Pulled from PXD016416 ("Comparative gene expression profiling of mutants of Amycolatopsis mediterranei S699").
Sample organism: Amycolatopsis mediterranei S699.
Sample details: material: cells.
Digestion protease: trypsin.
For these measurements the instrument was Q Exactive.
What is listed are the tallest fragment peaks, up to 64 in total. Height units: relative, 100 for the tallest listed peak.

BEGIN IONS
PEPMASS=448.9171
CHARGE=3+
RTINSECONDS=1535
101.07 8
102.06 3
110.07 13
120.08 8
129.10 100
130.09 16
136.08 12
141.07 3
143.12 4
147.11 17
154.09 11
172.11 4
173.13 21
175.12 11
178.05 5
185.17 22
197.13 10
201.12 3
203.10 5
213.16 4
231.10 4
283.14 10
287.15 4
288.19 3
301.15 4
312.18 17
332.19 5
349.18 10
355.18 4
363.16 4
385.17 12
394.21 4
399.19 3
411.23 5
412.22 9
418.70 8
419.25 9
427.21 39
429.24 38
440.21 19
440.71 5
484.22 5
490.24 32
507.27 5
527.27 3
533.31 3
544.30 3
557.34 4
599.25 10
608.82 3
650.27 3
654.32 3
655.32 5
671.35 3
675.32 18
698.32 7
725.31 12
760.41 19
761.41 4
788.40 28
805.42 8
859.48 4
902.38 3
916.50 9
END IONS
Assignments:
imm(Q) 101.07
imm(F) 120.08
y1-18 129.10
y1-17 130.09
y1 147.11
internal-PGQ 283.14
b2-17 287.15
y3 332.19
y4-18 411.23
y4-17 412.22
y4 429.24
b4 490.24
b9^2 507.27
b10-17^2 527.27
y5 557.34
b6 675.32
b7 788.40
b8 916.50
Matches:
#1 FRADQGLKPGQK	confident
Mods: none
Formula: C59H97N19O17
Theoretical neutral mass: 1343.7310 Da
Error: -1.1 ppm
Share of listed intensity explained: 46%
Bonds covered: 6 of 11
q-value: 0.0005
Residues whose order the peaks leave open: F1-D4, Q5-G6, G10-Q11